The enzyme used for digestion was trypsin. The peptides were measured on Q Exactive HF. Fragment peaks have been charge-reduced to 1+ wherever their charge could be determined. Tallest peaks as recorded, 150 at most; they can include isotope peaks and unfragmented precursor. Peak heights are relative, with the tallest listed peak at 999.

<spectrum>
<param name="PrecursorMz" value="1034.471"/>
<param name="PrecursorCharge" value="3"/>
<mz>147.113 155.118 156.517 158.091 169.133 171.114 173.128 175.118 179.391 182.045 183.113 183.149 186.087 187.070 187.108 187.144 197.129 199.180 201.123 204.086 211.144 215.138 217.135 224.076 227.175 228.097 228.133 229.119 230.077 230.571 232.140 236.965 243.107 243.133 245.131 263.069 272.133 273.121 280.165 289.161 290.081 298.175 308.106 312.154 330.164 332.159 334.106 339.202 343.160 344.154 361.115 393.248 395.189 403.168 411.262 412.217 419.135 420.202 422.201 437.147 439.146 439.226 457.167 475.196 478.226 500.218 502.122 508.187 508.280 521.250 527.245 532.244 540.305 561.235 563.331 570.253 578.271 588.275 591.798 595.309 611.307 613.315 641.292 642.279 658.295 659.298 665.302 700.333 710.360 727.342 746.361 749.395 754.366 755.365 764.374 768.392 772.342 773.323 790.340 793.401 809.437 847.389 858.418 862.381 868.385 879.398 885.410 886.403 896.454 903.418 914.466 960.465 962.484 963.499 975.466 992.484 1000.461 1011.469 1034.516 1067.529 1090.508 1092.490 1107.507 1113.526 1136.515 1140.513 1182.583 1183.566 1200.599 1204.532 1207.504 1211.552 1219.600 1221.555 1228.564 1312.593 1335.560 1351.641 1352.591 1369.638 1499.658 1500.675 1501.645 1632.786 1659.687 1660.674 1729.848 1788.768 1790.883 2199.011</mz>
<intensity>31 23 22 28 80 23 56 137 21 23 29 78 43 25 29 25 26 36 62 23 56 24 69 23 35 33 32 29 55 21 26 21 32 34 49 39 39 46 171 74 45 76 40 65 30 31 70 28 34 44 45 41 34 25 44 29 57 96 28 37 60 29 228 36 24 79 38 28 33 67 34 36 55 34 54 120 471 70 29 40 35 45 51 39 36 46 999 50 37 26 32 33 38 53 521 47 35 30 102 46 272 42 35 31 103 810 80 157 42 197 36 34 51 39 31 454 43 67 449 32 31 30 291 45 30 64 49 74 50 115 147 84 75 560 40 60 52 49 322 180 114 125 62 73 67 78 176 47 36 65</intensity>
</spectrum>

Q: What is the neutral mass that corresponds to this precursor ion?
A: 3100.391 Da; that is (m/z − 1.00728) times 3.

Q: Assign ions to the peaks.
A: 175.118 = y1, 289.161 = y2, 420.202 = y3, 521.250 = y4, 578.271 = y5, 665.302 = y6, 764.374 = y7, 879.398 = y8, 992.484 = y9, 1107.507 = y10, 1221.555 = y11, 1352.591 = y12, 1499.658 = y13, 1659.687 = y14, 2199.011 = y19, 245.131 = b2, 332.159 = b3, 588.275 = b6, 790.340 = b8, 903.418 = b9, 1200.599 = b12, 158.091 = y1-17, 272.133 = y2-17, 746.361 = y7-18, 862.381 = y8-17, 975.466 = y9-17, 1204.532 = y11-17, 1335.560 = y12-17, 500.218 = b5-17, 658.295 = b7-17, 773.323 = b8-17, 885.410 = b9-18, 886.403 = b9-17, 1182.583 = b12-18, 1183.566 = b12-17, 217.135 = a2, 173.128 = int(LS-28), 183.113 = int(LS-18), 183.149 = int(LP-28), 186.087 = int(AN), 187.108 = int(VS), 201.123 = int(LS), 211.144 = int(LP), 215.138 = int(IE-28), 229.119 = int(DL), 230.077 = int(ND), 243.133 = int(IE), 273.121 = int(SAN), 280.165 = int(PLS-18), 290.081 = int(EC[+57.0215]), 298.175 = int(PLS), 308.106 = int(C[+57.0215]F), 312.154 = int(SIE-18), 330.164 = int(SIE), 343.160 = int(NDI), 344.154 = int(SANA), 361.115 = int(MND), 411.262 = int(LPLS), 419.135 = int(EC[+57.0215]F-18), 437.147 = int(EC[+57.0215]F), 439.146 = int(C[+57.0215]FM), 508.187 = int(FMND), 540.305 = int(PLSIE), 700.333 = int(PLSIEC[+57.0215]), 1500.675 = y13 iso1

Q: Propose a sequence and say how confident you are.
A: LMSANASDLPLSIEC[+57.0215]FMNDIDVSGTMNR
Reliability: 99%
Other candidates: none

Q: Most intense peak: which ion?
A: The ion y6 gives the peak at m/z 665.302; it corresponds to the last 6 residues (SGTMNR), charge 1+.